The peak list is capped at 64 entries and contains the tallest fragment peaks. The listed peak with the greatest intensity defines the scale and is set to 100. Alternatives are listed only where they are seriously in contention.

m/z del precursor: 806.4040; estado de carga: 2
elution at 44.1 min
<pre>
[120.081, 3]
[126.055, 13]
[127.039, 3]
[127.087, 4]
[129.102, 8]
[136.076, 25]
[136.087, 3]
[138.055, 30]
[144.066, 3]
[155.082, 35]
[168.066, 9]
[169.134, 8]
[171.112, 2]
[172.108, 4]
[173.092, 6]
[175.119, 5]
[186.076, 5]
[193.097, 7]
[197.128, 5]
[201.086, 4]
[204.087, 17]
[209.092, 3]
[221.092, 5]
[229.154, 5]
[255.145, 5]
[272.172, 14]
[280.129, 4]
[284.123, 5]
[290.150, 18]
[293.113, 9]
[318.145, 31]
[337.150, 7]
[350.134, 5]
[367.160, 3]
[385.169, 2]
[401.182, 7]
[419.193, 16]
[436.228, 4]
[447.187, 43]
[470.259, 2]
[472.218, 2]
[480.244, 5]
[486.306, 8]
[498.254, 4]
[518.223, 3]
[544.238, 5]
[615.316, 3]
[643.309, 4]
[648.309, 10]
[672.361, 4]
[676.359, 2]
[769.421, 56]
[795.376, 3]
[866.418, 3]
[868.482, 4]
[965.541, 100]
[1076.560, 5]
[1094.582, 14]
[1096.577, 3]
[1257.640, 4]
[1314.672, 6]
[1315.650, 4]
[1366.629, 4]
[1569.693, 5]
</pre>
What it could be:
#1 EAPGYEPVPGETIPR	0.99
Chemical formula: C72H110N18O24; Explained intensity: 70%; Backbone bonds with an ion: 11 of 14; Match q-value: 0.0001; Precursor neutral mass: 1610.793 Da; Cleavage: one end was not made by the enzyme
Interpreted peaks: PG-CO internal at 127.087; imm Y at 136.076; PG internal at 155.082; PV-CO internal at 169.134; a2 at 173.092; y1 at 175.119; GY-CO internal at 193.097; PV internal at 197.128; b2 at 201.086; GY internal at 221.092; y2-NH3 at 255.145; y2 at 272.172; b3-H2O at 280.129; PGE internal at 284.123; YE internal at 293.113; PGY internal at 318.145; b4-H2O at 337.150; GYE internal at 350.134; PGET internal at 385.169; PGYE internal at 447.187; PVPGE internal at 480.244; y4 at 486.306; PGETI internal at 498.254; b5 at 518.223; PGYEP internal at 544.238; PGYEPV internal at 643.309; y6 at 672.361; y7 at 769.421; y8 at 868.482; y9 at 965.541; y10-H2O at 1076.560; y10 at 1094.582; y11 at 1257.640; y12 at 1314.672

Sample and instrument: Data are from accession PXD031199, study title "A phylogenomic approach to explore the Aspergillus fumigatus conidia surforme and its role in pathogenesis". Experimental condition: material: conidial surface peptides (trypsin shaving); medium: potato dextrose agar. The protease here was trypsin. Acquired on Q Exactive HF.